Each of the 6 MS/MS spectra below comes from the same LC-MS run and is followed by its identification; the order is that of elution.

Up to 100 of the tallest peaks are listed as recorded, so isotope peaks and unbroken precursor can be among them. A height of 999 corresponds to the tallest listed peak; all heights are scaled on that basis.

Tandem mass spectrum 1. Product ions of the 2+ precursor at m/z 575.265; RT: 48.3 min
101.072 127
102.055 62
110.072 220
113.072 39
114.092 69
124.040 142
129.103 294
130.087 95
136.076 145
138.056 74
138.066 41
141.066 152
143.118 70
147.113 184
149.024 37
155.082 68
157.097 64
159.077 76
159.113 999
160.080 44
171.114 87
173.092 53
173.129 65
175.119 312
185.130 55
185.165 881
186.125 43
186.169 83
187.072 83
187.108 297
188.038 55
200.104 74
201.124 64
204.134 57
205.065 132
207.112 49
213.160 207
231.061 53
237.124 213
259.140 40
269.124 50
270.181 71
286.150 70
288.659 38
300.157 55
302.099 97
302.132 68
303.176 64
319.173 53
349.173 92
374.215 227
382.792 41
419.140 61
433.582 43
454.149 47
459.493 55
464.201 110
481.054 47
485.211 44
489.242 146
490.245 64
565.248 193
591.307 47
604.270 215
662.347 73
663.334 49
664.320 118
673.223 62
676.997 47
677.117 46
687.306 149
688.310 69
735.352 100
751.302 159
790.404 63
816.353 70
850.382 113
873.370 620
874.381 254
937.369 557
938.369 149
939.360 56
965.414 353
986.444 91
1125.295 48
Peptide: VLGEM[Oxidation]DDAQR
How sure: secure, 99%
Theoretical neutral mass: 1148.5132 Da; Source protein: Pseudouridine synthase (L490_3082, A0ABR4R904); Residues: 249-258; Species: Bordetella bronchiseptica
Peak assignments:
immonium Q 101.072
immonium E 102.055
y1 175.119
a2 185.165
a2 13C 186.169
b2 213.160
b3 270.181
y2-NH3 286.150
int(LGE) 300.157
int(DDA) 302.099
y2 303.176
y3 374.215
y4 489.242
y4 13C 490.245
y5 604.270
y6-CH4SO 687.306
y6-CH4SO 13C 688.310
y6 751.302
y7-CH4SO 816.353
y8-CH4SO 873.370
y8-CH4SO 13C 874.381
y8 937.369
y8 13C 938.369
Probably co-isolated: SVDDAVTDSDK [z=2] - y1 147.113, b2 187.108, b3 302.132, y3 349.173, y4 464.201, y5 565.248, y6 664.320, y7 735.352, y8 850.382

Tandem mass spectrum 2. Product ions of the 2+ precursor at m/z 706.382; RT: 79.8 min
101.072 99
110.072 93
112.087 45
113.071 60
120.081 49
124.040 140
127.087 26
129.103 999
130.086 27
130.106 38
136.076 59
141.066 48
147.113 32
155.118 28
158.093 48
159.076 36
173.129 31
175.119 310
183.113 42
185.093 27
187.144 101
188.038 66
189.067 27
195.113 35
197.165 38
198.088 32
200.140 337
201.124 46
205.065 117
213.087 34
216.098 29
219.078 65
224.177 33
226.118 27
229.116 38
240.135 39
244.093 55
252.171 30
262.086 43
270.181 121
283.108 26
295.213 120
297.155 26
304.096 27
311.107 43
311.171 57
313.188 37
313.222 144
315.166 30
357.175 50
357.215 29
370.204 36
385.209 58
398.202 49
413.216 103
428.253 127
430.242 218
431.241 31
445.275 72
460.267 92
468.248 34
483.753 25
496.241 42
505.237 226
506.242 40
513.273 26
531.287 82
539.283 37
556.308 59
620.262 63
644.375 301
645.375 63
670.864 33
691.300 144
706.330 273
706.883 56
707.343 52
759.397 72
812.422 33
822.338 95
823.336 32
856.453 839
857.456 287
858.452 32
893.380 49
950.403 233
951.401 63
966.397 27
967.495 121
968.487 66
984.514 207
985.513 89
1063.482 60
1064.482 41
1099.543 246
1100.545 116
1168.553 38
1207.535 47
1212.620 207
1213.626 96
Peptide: AKLDQPDLTPSAR
How sure: secure, 99%
Theoretical neutral mass: 1410.7467 Da; Source protein: Glutamate--cysteine ligase (gshA, Q7WES2); Residues: 433-445; Species: Bordetella bronchiseptica
Peak assignments:
immonium Q 101.072
immonium R-NH3 112.087
int(SA-H2O) 141.066
y1-NH3 158.093
int(SA) 159.076
y1 175.119
b2-NH3 183.113
int(PS) 185.093
b2 200.140
int(PD) 213.087
int(DQ-CO) 216.098
int(QP) 226.118
int(DQ) 244.093
b3-H2O 295.213
b3 313.222
int(LDQ) 357.175
int(KLD) 357.215
y4-NH3 413.216
b4 428.253
y4 430.242
y4 13C 431.241
y9-H2O²⁺ 483.753
y5-H2O 513.273
y5 531.287
b5-NH3 539.283
b5 556.308
y6 644.375
y6 13C 645.375
y12²⁺ 670.864
y7 759.397
y8 856.453
y8 13C 857.456
y8 13C2 858.452
y9-NH3 967.495
y9 984.514
y9 13C 985.513
y10 1099.543
y10 13C 1100.545
y11 1212.620
y11 13C 1213.626
Probably co-isolated: GM[Oxidation]GSLGAMADGSADR [z=2] - b2 205.065, b3 262.086, y5 505.237, y6 620.262, y7 691.300, y8 822.338, y9 893.380, y10 950.403, y11 1063.482, y13 1207.535

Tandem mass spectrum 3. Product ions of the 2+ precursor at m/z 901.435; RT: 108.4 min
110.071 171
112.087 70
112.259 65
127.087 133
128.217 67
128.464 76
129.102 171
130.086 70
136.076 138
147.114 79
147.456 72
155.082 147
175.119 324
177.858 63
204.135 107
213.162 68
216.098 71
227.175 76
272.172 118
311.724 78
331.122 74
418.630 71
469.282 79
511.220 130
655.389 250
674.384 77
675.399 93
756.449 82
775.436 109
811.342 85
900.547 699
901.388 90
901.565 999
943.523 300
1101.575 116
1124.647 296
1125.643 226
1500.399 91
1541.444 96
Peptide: DGASPSDAGTPATTAQGLGK
How sure: probable, 90%
Theoretical neutral mass: 1800.8490 Da; Source protein: tRNA-2-methylthio-N(6)-dimethylallyladenosine synthase (miaB, Q7WMN3); Residues: 9-28; Species: Bordetella bronchiseptica
Peak assignments:
y1-H2O 129.102
y1-NH3 130.086
y1 147.114
y2 204.135
a3 216.098
b4 331.122
y7 674.384
y8 775.436
y10 943.523
y12 1101.575

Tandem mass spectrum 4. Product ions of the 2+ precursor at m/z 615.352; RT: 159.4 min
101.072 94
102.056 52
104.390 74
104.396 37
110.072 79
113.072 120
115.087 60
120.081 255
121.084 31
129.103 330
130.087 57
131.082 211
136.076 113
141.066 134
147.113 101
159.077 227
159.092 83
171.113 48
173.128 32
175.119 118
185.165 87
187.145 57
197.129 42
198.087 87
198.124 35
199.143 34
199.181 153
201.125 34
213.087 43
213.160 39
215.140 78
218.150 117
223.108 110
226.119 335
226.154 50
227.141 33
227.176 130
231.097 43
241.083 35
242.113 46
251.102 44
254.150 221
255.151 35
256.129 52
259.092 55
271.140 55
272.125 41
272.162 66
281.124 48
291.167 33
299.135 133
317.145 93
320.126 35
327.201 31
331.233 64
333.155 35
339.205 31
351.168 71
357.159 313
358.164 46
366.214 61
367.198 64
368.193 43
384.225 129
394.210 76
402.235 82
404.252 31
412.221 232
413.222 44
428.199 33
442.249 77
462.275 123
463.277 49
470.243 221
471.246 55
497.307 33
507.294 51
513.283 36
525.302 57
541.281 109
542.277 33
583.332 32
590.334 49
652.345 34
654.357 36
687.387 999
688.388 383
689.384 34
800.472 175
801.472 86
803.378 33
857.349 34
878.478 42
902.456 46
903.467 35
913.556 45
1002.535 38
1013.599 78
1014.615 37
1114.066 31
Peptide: GTGTLIPQMLAK
How sure: secure, 99%
Theoretical neutral mass: 1228.6849 Da; Source protein: NMT1/THI5-like protein (L490_0930, A0ABR4RGM3); Residues: 70-81; Species: Bordetella bronchiseptica
Peak assignments:
immonium Q 101.072
y1-H2O 129.103
y1-NH3 130.087
a2 131.082
b2-H2O 141.066
y1 147.113
b2 159.077
b3-H2O 198.087
y2-NH3 201.125
y2 218.150
int(GTL-H2O) 254.150
int(GTL-H2O) 13C 255.151
int(GTL) 272.162
b4-H2O 299.135
b4 317.145
y3 331.233
int(IPQ) 339.205
int(PQM) 357.159
int(PQM) 13C 358.164
b5-H2O 412.221
b5-H2O 13C 413.222
y4 462.275
y4 13C 463.277
int(IPQM) 470.243
int(IPQM) 13C 471.246
b6-H2O 525.302
int(PQMLA) 541.281
y5 590.334
y6 687.387
y6 13C 688.388
y7 800.472
y7 13C 801.472
y8 913.556

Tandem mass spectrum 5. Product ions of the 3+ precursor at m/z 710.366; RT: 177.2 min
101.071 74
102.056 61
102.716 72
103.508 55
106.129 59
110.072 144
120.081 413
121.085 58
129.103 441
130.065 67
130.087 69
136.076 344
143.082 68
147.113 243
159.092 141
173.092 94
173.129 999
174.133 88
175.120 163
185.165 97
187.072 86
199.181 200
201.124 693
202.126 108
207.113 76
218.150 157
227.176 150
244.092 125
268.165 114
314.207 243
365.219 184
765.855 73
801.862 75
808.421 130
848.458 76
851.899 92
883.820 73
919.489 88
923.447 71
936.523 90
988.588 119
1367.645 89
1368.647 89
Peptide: SLLLTAYSDDNKSDQLFAK
How sure: secure, 99%
Theoretical neutral mass: 2128.0688 Da; Source protein: sn-glycerol-3-phosphate-binding periplasmic protein UgpB (L490_3039, A0ABR4REG5); Residues: 258-276; Species: Bordetella bronchiseptica
Peak assignments:
immonium Q 101.071
immonium F 120.081
immonium F 13C 121.085
y1-H2O 129.103
y1-NH3 130.087
immonium Y 136.076
y1 147.113
int(TA) 173.092
a2 173.129
a2 13C 174.133
int(LL-CO) 199.181
b2 201.124
b2 13C 202.126
y2 218.150
int(LL) 227.176
int(DQ) 244.092
b3 314.207
y3 365.219
y13²⁺ 765.855
y7 808.421
y15²⁺ 851.899
y8-NH3 919.489
y8 936.523
y12 1367.645
y12 13C 1368.647

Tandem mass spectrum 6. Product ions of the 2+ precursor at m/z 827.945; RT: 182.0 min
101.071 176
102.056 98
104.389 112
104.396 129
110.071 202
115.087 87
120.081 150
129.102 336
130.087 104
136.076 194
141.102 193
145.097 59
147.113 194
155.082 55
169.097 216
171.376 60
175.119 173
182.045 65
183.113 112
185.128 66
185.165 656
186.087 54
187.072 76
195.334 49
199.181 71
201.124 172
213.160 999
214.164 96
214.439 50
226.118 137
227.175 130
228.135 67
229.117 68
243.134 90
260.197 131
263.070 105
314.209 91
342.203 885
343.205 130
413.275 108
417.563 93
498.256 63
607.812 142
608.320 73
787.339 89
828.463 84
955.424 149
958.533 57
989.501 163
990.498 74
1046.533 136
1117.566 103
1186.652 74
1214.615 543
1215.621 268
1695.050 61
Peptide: VLEVPAGPGQNAFDIK
How sure: secure, 99%
Theoretical neutral mass: 1653.8726 Da; Source protein: Bifunctional purine biosynthesis protein PurH (purH, A0ABR4RB19); Residues: 365-380; Species: Bordetella bronchiseptica
Peak assignments:
immonium Q 101.071
immonium E 102.056
immonium F 120.081
y1-H2O 129.102
y1-NH3 130.087
int(PA-CO) 141.102
y1 147.113
int(GP) 155.082
int(PA) 169.097
a2 185.165
int(GQ) 186.087
int(EV-CO) 201.124
b2 213.160
b2 13C 214.164
int(PAG) 226.118
int(EV) 229.117
int(LE) 243.134
y2 260.197
a3 314.209
b3 342.203
b3 13C 343.205
y12²⁺ 607.812
y9 989.501
y9 13C 990.498
y10 1046.533
y11 1117.566
y12 1214.615
y12 13C 1215.621

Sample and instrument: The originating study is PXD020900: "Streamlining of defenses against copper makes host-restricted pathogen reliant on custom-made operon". The specimen is from Bordetella bronchiseptica. Experimental condition: material: cells; medium: Stainer-Scholte medium. Digestion enzyme: trypsin. Spectrometer: Q Exactive.